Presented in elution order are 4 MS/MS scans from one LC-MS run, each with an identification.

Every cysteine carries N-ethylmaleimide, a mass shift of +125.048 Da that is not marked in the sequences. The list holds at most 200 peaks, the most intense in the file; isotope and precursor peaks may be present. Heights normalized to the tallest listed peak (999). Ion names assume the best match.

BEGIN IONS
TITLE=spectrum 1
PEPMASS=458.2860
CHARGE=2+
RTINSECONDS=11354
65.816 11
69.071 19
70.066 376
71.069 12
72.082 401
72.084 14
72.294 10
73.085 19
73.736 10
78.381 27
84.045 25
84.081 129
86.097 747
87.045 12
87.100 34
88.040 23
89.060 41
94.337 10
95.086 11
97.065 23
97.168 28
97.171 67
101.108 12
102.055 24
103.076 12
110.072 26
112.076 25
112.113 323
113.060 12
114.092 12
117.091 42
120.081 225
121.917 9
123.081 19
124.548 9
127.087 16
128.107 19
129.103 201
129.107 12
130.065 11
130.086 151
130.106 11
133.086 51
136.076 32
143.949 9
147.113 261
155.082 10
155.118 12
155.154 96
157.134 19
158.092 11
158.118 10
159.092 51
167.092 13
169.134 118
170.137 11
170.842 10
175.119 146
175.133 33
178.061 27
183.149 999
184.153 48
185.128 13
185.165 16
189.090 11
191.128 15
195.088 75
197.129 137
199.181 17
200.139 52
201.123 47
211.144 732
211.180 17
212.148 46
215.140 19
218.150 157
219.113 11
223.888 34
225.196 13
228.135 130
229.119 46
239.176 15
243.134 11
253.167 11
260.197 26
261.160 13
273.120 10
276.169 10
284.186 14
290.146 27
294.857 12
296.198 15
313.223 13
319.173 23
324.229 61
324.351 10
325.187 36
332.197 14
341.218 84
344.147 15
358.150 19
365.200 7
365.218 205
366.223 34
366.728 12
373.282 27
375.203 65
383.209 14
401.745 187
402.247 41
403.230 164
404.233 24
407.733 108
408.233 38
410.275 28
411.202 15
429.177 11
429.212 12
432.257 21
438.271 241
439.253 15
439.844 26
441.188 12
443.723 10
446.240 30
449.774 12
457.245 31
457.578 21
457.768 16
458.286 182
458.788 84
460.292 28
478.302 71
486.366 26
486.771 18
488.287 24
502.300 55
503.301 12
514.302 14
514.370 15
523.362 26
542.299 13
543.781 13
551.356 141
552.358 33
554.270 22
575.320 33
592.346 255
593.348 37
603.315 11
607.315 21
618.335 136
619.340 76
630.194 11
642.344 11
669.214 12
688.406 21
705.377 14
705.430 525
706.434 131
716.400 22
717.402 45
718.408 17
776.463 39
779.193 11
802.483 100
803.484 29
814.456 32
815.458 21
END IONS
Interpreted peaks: 147.113 = y1 +K; 218.150 = y2 +A; 365.218 = y3 +F; 478.302 = y4 +I; 592.346 = y5 +N; 705.430 = y6 +L; 776.463 = y7 +A; 211.144 = b2 +[+26.0157]-LA; 324.229 = b3 +L; 438.271 = b4 +N; 551.356 = b5 +I; 129.103 = y1-H2O; 130.086 = y1-NH3; 200.139 = y2-H2O; 201.123 = y2-NH3; 460.292 = y4-H2O; 575.320 = y5-NH3; 688.406 = y6-NH3; 112.113 = a1; 183.149 = a2; 410.275 = a4; 523.362 = a5; 449.774 = p-NH3(2+); 458.286 = p(2+); 157.134 = int(AL-CO); 185.128 = int(AL); 219.113 = int(FA); 228.135 = int(LN); 261.160 = int(IF); 332.197 = int(IFA); 341.218 = int(LNI); 375.203 = int(NIF); 446.240 = int(NIFA); 488.287 = int(LNIF); 84.081 = imm K-NH3; 86.097 = imm L/I; 101.108 = imm K; 120.081 = imm F; 87.100 = imm L/I isotope; 184.153 = a2 isotope; 212.148 = b2 isotope; 366.223 = y3 isotope; 458.788 = p(2+) isotope; 552.358 = b5 isotope; 593.348 = y5 isotope; 706.434 = y6 isotope
Interpretation: [+26.0157]-LALNIFAK (strong, 85%)

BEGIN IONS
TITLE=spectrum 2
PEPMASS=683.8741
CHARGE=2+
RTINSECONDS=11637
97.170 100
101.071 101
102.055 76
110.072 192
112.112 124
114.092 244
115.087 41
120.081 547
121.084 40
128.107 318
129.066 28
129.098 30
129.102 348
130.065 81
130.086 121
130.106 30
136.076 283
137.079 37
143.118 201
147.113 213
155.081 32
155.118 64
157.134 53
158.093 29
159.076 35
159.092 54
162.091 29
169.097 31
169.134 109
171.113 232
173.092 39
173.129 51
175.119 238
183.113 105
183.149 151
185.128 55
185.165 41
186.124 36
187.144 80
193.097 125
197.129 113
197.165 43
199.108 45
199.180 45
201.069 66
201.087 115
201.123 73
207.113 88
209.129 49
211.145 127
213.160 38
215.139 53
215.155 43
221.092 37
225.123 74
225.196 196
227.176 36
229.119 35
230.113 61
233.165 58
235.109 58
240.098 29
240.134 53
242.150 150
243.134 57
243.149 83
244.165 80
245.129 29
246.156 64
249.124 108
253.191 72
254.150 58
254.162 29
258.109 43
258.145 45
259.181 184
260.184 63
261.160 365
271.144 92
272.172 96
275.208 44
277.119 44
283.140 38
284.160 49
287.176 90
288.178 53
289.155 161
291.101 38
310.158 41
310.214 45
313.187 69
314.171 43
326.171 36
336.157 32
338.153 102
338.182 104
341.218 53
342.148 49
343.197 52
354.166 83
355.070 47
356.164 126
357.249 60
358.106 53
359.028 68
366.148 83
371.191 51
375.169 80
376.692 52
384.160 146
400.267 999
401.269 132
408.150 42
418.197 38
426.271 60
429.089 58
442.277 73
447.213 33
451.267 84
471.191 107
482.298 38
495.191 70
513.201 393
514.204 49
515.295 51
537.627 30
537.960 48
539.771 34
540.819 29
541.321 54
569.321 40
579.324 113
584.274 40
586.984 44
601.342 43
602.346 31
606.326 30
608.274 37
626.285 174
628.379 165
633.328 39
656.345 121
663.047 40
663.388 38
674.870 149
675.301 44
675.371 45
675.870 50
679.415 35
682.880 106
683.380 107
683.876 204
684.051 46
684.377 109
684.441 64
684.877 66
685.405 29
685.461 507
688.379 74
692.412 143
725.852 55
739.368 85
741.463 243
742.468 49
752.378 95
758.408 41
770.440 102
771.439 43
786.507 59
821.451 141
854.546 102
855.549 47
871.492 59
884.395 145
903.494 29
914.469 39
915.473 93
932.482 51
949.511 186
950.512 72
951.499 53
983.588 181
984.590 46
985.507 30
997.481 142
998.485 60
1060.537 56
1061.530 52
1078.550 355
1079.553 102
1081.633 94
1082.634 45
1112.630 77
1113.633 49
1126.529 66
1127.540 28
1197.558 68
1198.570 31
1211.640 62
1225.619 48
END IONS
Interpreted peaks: 147.113 = y1 +K; 400.267 = y3 +PR; 515.295 = y4 +D; 628.379 = y5 +I; 741.463 = y6 +L; 854.546 = y7 +L; 983.588 = y8 +E; 1211.640 = y9 +C; 606.326 = y9(2+); 384.160 = b2 +[+42.0106]-LC; 513.201 = b3 +E; 626.285 = b4 +L; 739.368 = b5 +L; 129.102 = y1-H2O; 130.086 = y1-NH3; 366.148 = b2-H2O; 495.191 = b3-H2O; 608.274 = b4-H2O; 128.107 = a1; 356.164 = a2; 674.870 = p-H2O(2+); 683.876 = p(2+); 326.171 = int(IDP); 471.191 = int(CEL); 584.274 = int(CELL); 102.055 = imm E; 130.106 = y1-H2O isotope; 401.269 = y3 isotope; 514.204 = b3 isotope; 675.371 = p-H2O(2+) isotope; 675.870 = p-H2O(2+) 2nd isotope; 684.377 = p(2+) isotope; 684.877 = p(2+) 2nd isotope; 742.468 = y6 isotope; 855.549 = y7 isotope; 984.590 = y8 isotope
Interpretation: [+42.0106]-LCELLIDPRK (strong, 90%)

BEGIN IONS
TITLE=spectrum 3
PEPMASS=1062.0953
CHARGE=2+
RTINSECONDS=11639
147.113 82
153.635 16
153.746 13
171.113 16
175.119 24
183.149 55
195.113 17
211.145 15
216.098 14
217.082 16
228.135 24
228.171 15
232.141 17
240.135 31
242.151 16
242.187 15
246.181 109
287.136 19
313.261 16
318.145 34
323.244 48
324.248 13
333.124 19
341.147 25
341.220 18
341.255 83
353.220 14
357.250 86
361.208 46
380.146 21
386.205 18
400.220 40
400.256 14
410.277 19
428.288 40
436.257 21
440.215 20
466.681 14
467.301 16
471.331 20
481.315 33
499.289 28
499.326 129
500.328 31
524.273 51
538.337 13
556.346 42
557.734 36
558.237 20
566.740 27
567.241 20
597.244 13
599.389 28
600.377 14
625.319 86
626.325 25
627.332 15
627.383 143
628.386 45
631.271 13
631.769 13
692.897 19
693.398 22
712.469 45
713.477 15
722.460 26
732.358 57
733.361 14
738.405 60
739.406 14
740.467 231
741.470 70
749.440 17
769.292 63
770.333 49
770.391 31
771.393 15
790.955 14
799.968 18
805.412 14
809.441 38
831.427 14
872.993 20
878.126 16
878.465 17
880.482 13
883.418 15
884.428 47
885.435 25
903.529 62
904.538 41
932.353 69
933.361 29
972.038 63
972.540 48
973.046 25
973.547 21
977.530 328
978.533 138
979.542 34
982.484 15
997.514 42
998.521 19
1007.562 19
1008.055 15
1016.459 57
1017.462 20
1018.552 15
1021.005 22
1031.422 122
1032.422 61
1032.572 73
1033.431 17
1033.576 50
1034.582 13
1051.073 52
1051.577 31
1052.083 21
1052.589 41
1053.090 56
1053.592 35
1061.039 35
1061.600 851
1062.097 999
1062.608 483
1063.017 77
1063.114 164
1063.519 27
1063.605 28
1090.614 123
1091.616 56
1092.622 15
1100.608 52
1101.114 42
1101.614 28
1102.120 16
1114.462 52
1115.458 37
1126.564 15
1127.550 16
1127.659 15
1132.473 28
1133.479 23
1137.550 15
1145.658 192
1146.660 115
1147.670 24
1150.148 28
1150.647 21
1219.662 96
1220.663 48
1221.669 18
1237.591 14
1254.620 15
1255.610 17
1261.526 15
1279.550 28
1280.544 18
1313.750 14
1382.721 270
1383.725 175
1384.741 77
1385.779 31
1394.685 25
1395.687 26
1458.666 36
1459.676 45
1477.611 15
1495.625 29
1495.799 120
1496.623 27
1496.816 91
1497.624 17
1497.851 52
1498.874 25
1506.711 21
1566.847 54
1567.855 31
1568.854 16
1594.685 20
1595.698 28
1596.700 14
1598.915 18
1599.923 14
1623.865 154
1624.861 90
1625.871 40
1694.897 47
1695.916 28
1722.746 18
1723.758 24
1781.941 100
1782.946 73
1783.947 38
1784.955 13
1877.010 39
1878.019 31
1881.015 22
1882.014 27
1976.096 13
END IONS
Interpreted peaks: 147.113 = y1 +K; 246.181 = y2 +V; 361.208 = y3 +D; 524.273 = y4 +Y; 625.319 = y5 +T; 738.405 = y6 +L; 809.441 = y7 +A; 880.482 = y8 +A; 977.530 = y9 +P; 1090.614 = y10 +L; 1219.662 = y11 +E; 1382.721 = y12 +Y; 1495.799 = y13 +I; 1566.847 = y14 +A; 1623.865 = y15 +G; 1694.897 = y16 +A; 1781.941 = y17 +S; 1881.015 = y18 +V; 242.187 = b2 +KL; 341.255 = b3 +V; 428.288 = b4 +S; 499.326 = b5 +A; 556.346 = b6 +G; 627.383 = b7 +A; 740.467 = b8 +I; 903.529 = b9 +Y; 1032.572 = b10 +E; 1145.658 = b11 +L; 1313.750 = b13 +PA; 692.897 = b14(2+) +A; 749.440 = b15(2+) +L; 1598.915 = b16 +T; 799.968 = b16(2+); 1877.010 = b18 +YD; 228.171 = y2-H2O; 323.244 = b3-H2O; 410.277 = b4-H2O; 481.315 = b5-H2O; 538.337 = b6-H2O; 722.460 = b8-H2O; 790.955 = b16-H2O(2+); 313.261 = a3; 471.331 = a5; 599.389 = a7; 712.469 = a8; 1052.589 = p-H2O(2+); 1061.600 = p(2+); 183.149 = int(LP-CO); 211.145 = int(LP); 216.098 = int(SAG); 240.135 = int(PAA); 242.151 = int(GAI); 287.136 = int(SAGA); 353.220 = int(LPAA); 380.146 = int(TYD); 324.248 = b3-H2O isotope; 500.328 = b5 isotope; 626.325 = y5 isotope; 627.332 = y5 2nd isotope; 628.386 = b7 isotope; 693.398 = b14(2+) isotope; 713.477 = a8 isotope; 739.406 = y6 isotope; 741.470 = b8 isotope; 904.538 = b9 isotope; 978.533 = y9 isotope; 979.542 = y9 2nd isotope; 1033.576 = b10 isotope; 1034.582 = b10 2nd isotope; 1053.090 = p-H2O(2+) isotope; 1053.592 = p-H2O(2+) 2nd isotope; 1062.097 = p(2+) isotope; 1062.608 = p(2+) 2nd isotope; 1063.114 = p(2+) 3rd isotope; 1091.616 = y10 isotope; 1092.622 = y10 2nd isotope; 1146.660 = b11 isotope; 1147.670 = b11 2nd isotope; 1220.663 = y11 isotope; 1221.669 = y11 2nd isotope; 1383.725 = y12 isotope; 1496.816 = y13 isotope; 1567.855 = y14 isotope; 1568.854 = y14 2nd isotope; 1599.923 = b16 isotope; 1624.861 = y15 isotope; 1625.871 = y15 2nd isotope; 1782.946 = y17 isotope; 1783.947 = y17 2nd isotope; 1784.955 = y17 3rd isotope; 1878.019 = b18 isotope; 1882.014 = y18 isotope
Interpretation: KLVSAGAIYELPAALTYDVK isolated at M+1 (very strong, 99%)

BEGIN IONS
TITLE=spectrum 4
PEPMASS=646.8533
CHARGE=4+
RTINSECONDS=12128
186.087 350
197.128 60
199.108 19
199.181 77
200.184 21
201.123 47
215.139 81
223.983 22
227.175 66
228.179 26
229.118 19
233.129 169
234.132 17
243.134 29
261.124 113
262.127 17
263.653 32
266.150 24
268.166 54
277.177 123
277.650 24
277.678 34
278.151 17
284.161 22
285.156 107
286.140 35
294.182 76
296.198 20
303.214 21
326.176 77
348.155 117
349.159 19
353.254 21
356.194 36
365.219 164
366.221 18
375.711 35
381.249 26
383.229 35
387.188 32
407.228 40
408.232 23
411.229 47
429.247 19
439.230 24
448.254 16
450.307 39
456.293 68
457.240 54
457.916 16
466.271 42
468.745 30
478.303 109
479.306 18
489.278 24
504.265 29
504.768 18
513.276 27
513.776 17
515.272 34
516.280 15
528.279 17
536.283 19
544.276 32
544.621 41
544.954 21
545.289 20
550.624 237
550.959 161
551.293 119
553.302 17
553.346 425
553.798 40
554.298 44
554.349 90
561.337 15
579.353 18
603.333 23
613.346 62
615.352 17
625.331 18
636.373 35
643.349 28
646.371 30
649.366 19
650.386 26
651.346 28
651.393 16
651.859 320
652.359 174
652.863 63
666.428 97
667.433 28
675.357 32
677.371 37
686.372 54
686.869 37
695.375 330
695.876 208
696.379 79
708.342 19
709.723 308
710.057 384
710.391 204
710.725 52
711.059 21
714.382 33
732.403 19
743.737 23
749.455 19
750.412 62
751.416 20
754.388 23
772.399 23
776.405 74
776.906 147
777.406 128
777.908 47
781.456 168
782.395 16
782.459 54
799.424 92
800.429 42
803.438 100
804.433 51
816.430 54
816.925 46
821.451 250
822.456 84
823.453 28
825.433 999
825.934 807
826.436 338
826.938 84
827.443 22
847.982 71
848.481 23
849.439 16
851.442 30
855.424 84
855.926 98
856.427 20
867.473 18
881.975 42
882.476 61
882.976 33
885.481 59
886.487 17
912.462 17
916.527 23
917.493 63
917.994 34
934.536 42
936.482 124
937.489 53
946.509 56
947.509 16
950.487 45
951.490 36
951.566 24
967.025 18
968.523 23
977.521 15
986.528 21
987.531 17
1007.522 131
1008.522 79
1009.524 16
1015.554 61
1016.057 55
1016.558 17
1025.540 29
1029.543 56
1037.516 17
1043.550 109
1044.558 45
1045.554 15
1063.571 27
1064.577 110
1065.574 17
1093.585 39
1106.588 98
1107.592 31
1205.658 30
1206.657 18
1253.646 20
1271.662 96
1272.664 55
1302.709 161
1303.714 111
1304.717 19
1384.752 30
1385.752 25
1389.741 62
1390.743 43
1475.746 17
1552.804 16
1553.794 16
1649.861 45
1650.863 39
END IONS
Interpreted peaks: 303.214 = y2 +KR; 613.346 = y4 +FY; 799.424 = y5 +W; 936.482 = y6 +H; 468.745 = y6(2+); 1007.522 = y7 +A; 504.265 = y7(2+); 1106.588 = y8 +V; 553.798 = y8(2+); 1205.658 = y9 +V; 603.333 = y9(2+); 1302.709 = y10 +P; 651.859 = y10(2+); 1389.741 = y11 +S; 695.375 = y11(2+); 1552.804 = y12 +Y; 776.906 = y12(2+); 1649.861 = y13 +P; 825.433 = y13(2+); 550.624 = y13(3+); 881.975 = y14(2+) +I; 917.493 = y15(2+) +A; 967.025 = y16(2+) +V; 1015.554 = y17(2+) +P; 677.371 = y17(3+); 709.723 = y18(3+) +P; 186.087 = b2 +GQ; 285.156 = b3 +V; 356.194 = b4 +A; 457.240 = b5 +T; 554.298 = b6 +P; 651.346 = b7 +P; 750.412 = b8 +V; 821.451 = b9 +A; 934.536 = b10 +I; 782.395 = y5-NH3; 643.349 = y10-NH3(2+); 686.372 = y11-H2O(2+); 816.430 = y13-H2O(2+); 439.230 = b5-H2O; 536.283 = b6-H2O; 732.403 = b8-H2O; 803.438 = b9-H2O; 916.527 = b10-H2O; 977.521 = b19-NH3(2+); 429.247 = a5; 197.128 = int(PV); 199.108 = int(TP); 233.129 = int(PY-CO); 261.124 = int(PY); 266.150 = int(SPV-H2O); 268.166 = int(PVA); 284.161 = int(SPV); 294.182 = int(PPV); 296.198 = int(PVV); 348.155 = int(PYS); 365.219 = int(PPVA); 381.249 = int(PVAI); 383.229 = int(SPVV); 478.303 = int(PPVAI); 544.276 = int(PYSPV); 234.132 = int(PY-CO) isotope; 262.127 = int(PY) isotope; 349.159 = int(PYS) isotope; 366.221 = int(PPVA) isotope; 479.306 = int(PPVAI) isotope; 504.768 = y7(2+) isotope; 550.959 = y13(3+) isotope; 551.293 = y13(3+) 2nd isotope; 652.359 = y10(2+) isotope; 652.863 = y10(2+) 2nd isotope; 686.869 = y11-H2O(2+) isotope; 695.876 = y11(2+) isotope; 696.379 = y11(2+) 2nd isotope; 710.057 = y18(3+) isotope; 710.391 = y18(3+) 2nd isotope; 710.725 = y18(3+) 3rd isotope; 751.416 = b8 isotope; 777.406 = y12(2+) isotope; 777.908 = y12(2+) 2nd isotope; 800.429 = y5 isotope; 816.925 = y13-H2O(2+) isotope; 822.456 = b9 isotope; 823.453 = b9 2nd isotope; 825.934 = y13(2+) isotope; 826.436 = y13(2+) 2nd isotope; 826.938 = y13(2+) 3rd isotope; 882.476 = y14(2+) isotope; 882.976 = y14(2+) 2nd isotope; 917.994 = y15(2+) isotope; 937.489 = y6 isotope; 1008.522 = y7 isotope; 1009.524 = y7 2nd isotope; 1016.057 = y17(2+) isotope; 1016.558 = y17(2+) 2nd isotope; 1107.592 = y8 isotope; 1206.657 = y9 isotope; 1303.714 = y10 isotope; 1304.717 = y10 2nd isotope; 1390.743 = y11 isotope; 1650.863 = y13 isotope
Interpretation: GQVATPPVAIPYSPVVAHWFYKR isolated at M+1 (very strong, 99%)

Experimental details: Derived from Drosophila melanogaster. Conditions of this sample: strain: S2R+; material: cells; genotype: control knockdown (lacZ dsRNA). enzyme=trypsin. Instrument and fragmentation method: Q Exactive Plus, HCD.